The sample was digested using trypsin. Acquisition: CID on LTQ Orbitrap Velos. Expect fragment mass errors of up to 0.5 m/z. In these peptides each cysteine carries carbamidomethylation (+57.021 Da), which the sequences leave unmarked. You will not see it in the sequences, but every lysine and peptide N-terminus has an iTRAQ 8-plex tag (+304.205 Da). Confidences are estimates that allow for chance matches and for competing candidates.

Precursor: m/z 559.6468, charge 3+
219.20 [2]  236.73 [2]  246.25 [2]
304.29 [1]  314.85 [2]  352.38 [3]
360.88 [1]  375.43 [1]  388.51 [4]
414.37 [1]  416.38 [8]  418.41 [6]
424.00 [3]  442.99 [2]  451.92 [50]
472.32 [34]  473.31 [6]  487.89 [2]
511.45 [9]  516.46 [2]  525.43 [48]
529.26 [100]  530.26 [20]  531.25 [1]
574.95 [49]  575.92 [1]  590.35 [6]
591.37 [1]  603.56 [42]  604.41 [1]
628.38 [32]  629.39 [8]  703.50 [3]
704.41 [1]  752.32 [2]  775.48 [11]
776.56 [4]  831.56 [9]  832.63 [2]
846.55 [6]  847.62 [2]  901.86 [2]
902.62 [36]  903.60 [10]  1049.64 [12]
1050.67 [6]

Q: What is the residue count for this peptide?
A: Peptide length = 13 residues.

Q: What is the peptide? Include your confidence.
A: IGDLQAFVGPEAR, probability 0.99

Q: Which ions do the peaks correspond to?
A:
236.73	y4 2+
246.25	y2
314.85	y6 2+
388.51	y7 2+
416.38	b5 2+
418.41	b1
424.00	y8 2+
451.92	b6 2+
472.32	y4
473.31	y4 13C
487.89	y9 2+
511.45	y5-H2O
525.43	b7 2+
529.26	y5
530.26	y5 13C
574.95	b8 2+
590.35	b3
591.37	b3 13C
603.56	b9 2+
628.38	y6
629.39	y6 13C
703.50	b4
704.41	b4 13C
775.48	y7
776.56	y7 13C
831.56	b5
832.63	b5 13C
846.55	y8
847.62	y8 13C
902.62	b6
903.60	b6 13C
1049.64	b7
1050.67	b7 13C